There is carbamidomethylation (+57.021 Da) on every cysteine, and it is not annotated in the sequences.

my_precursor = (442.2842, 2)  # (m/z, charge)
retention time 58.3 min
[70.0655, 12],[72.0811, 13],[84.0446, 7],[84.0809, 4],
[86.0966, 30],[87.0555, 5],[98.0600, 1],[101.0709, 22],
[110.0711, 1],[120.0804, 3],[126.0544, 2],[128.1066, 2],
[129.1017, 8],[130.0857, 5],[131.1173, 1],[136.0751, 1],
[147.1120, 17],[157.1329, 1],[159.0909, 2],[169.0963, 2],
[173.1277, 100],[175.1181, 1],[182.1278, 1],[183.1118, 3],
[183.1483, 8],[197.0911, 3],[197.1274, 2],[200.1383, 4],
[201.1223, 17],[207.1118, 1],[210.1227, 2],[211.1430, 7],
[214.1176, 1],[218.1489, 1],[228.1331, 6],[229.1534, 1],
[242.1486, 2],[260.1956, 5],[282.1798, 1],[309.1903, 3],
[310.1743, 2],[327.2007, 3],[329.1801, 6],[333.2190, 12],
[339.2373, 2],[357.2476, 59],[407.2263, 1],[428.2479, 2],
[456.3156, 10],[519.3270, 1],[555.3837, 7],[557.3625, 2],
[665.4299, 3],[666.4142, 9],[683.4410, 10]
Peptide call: SLQVVPLK
Confidence: near certain
Modified residues: none
Molecular formula: C41H74N10O11
Calculated mass: 882.5539 Da
Intensity explained: 87%
Precursor neutral mass: 882.554 Da
Residues whose order the peaks leave open: S1-L2
Annotated peaks: Imm-P at 70.0655, Imm-V at 72.0811, Imm-Q-NH3 at 84.0446, Imm-K-NH3 at 84.0809, Imm-L/I at 86.0966, Imm-Q at 101.0709, y1-H2O at 129.1017, y1-NH3 at 130.0857, y1 at 147.1120, a2 at 173.1277, b2-H2O at 183.1118, int(PL-CO) at 183.1483, int(VP) at 197.1274, int(QV-CO) at 200.1383, b2 at 201.1223, int(PL) at 211.1430, int(QV) at 228.1331, int(LQ) at 242.1486, y2 at 260.1956, int(QVV) at 327.2007, b3 at 329.1801, y3-H2O at 339.2373, y3 at 357.2476, b4 at 428.2479, y4 at 456.3156, y5 at 555.3837, y6-NH3 at 666.4142, y6 at 683.4410

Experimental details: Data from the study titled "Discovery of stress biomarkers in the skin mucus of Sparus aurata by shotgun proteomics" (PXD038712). The biological source of the sample is Sparus aurata. Recorded for this sample: material: skin mucus; treatment: hypoxia. Digestion protease: trypsin. Spectrometer: Q Exactive.